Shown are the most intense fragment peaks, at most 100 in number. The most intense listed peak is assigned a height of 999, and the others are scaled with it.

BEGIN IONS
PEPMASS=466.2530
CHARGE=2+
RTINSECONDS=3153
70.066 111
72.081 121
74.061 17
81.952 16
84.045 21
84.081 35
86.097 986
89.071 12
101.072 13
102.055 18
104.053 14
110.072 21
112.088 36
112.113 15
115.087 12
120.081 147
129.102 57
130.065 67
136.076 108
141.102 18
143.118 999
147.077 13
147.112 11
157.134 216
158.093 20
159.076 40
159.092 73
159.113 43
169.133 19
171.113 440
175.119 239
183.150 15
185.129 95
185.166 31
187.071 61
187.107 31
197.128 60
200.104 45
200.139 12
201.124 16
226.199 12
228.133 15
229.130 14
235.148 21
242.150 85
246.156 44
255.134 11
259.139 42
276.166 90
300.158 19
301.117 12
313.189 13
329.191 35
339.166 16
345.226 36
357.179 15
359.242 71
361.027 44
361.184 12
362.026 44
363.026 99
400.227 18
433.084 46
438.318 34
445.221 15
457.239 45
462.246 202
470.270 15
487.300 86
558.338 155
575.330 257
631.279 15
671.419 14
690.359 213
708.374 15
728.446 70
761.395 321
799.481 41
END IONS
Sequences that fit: {"GLADLWTR": "confident"}
Mods: none
Calculated monoisotopic mass: 930.4923 Da
Intensity explained: 63%
Organism: Frankia alni
Interpreted peaks: 175.119: y1 | 276.166: y2 | 462.246: y3 | 575.330: y4 | 690.359: y5 | 761.395: y6 | 171.113: b2 | 242.150: b3 | 357.179: b4 | 158.093: y1-NH3 | 259.139: y2-NH3 | 445.221: y3-NH3 | 339.166: b4-H2O | 143.118: a2 | 159.076: internal-AD-CO | 187.071: internal-AD | 300.158: internal-LAD | 74.061: immonium T | 86.097: immonium L/I | 112.088: immonium R-NH3 | 159.092: immonium W
Another precursor seems to contribute: ALGEGGIAGLAQIAR [z=3] - 185.129: b2 | 246.156: y2 | 359.242: y3 | 487.300: y4 | 558.338: y5 | 671.419: y6 | 728.446: y7 | 799.481: y8

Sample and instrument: The sample material stems from Frankia alni ACN14a. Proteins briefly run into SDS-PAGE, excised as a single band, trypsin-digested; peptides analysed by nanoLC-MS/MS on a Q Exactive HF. The sample: strain: ACN14a. For digestion, trypsin was used.